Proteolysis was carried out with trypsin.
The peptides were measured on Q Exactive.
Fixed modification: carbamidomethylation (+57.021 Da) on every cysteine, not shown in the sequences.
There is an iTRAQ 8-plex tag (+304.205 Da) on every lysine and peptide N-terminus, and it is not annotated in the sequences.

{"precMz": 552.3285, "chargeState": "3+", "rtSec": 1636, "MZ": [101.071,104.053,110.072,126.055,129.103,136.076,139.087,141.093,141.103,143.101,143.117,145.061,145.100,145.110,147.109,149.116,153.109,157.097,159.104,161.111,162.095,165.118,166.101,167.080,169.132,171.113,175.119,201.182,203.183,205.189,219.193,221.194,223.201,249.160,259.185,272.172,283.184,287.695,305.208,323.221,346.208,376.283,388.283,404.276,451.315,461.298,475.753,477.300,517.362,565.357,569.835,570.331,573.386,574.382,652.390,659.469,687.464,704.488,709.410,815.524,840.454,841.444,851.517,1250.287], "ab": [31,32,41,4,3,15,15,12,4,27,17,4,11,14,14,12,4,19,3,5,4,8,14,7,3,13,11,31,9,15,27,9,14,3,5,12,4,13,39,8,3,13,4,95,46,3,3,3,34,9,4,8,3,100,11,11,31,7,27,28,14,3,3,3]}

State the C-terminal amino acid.
Lysine, symbol K.

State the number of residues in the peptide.
Peptide length = 10 residues.

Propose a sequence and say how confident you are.
VIGLQMGSNK (very strong, 99%)

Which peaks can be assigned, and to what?
101.071 (Q immonium); 104.053 (M immonium); 143.117 (IG-CO internal); 145.061 (GS internal); 171.113 (IG internal); 283.184 (y2++); 305.208 (cleaved tag); 376.283 (a1); 404.276 (b1); 451.315 (y1); 475.753 (y6-H2O++); 517.362 (b2); 565.357 (y2); 574.382 (b3); 652.390 (y3); 659.469 (a4); 687.464 (b4); 709.410 (y4); 815.524 (b5); 840.454 (y5)

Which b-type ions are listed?
b1, b2, b3, b4 and b5.

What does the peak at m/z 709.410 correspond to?
The ion observed at m/z 709.410 is y4. It represents the last 4 residues (GSNK), charge 1+.

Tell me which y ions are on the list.
y1, y2, y3, y4 and y5.